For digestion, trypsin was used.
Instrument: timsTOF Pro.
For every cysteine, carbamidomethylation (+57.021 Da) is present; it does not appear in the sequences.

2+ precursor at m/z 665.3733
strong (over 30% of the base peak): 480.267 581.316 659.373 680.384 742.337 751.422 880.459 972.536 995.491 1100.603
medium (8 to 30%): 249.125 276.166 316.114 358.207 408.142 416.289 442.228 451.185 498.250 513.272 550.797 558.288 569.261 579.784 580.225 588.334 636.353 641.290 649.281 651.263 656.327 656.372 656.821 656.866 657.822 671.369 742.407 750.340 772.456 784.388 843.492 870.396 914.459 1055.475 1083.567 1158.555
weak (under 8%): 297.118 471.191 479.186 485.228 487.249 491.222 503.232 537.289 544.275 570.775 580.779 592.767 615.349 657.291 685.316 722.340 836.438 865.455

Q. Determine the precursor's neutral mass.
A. Take the m/z, subtract 1.00728, multiply what remains by 2, and you get 1328.732 Da.

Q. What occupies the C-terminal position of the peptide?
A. It is lysine (K).

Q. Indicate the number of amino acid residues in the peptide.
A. 13 residues long.

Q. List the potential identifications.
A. TKQEALAGDVVAK
Match confidence: 0.99

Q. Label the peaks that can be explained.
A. 416.289 y4, 588.334 y6, 659.373 y7, 772.456 y8, 843.492 y9, 972.536 y10, 1100.603 y11, 550.797 y11²⁺, 358.207 b3, 487.249 b4, 558.288 b5, 671.369 b6, 742.407 b7, 914.459 b9, 1083.567 y11-NH3, 656.372 precursor-H2O²⁺, 656.866 precursor-NH3²⁺, 442.228 int(QEAL)
Another precursor seems to contribute: TAYDEAVTPAHR/2 at m/z 665.82, with 451.185 b4, 480.267 y4, 580.225 b5, 581.316 y5, 651.263 b6, 680.384 y6, 751.422 y7, 880.459 y8, 995.491 y9, 1158.555 y10